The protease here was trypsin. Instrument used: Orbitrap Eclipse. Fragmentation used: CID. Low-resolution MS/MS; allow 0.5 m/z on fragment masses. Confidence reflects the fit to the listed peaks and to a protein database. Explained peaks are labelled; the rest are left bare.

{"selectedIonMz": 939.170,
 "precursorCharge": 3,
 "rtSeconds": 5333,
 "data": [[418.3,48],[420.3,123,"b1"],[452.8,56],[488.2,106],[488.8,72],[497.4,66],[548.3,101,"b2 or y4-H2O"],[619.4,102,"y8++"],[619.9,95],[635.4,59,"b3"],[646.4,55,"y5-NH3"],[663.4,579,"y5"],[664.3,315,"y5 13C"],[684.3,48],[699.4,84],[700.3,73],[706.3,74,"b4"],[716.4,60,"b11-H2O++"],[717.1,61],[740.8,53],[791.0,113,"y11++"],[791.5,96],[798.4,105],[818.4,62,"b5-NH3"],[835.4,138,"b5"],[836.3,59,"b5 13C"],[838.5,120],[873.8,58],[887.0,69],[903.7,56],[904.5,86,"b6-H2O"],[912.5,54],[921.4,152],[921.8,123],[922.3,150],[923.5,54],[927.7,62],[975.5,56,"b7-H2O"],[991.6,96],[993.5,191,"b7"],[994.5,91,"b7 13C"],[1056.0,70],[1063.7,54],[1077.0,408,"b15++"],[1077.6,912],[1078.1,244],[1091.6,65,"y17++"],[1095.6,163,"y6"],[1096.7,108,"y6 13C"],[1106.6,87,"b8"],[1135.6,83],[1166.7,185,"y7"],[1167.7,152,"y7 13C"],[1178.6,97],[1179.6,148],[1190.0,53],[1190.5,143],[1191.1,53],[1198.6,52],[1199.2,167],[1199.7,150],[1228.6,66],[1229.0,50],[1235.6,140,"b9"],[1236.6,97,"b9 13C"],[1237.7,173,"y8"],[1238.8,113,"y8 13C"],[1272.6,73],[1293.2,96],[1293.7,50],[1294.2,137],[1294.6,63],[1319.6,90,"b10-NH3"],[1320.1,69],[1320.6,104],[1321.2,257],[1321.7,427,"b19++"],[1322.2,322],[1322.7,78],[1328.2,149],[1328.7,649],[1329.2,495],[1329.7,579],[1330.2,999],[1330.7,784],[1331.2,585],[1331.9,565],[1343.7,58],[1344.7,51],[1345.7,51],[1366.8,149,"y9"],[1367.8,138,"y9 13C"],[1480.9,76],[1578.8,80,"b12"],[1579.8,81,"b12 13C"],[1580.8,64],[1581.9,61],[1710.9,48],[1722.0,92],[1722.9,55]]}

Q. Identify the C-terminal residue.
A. Arginine, symbol R.

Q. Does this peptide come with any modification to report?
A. Yes. Modification entry: a TMTpro tag on the N-terminus and a TMTpro tag on K15.

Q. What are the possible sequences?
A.
* [TMTpro]-DQSAESALETLEAAK[TMTpro]PYLDR (confident, 99%)

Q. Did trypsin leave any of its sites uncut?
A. No missed cleavages.

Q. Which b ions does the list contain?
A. b1, b3, b4, b5, b7, b8, b9, b12, b15 and b19.

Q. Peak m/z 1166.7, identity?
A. Peak at m/z 1166.7, assigned y7: the last 7 residues (AKPYLDR), charge 1+.

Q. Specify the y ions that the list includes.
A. y5, y6, y7, y8, y9, y11 and y17.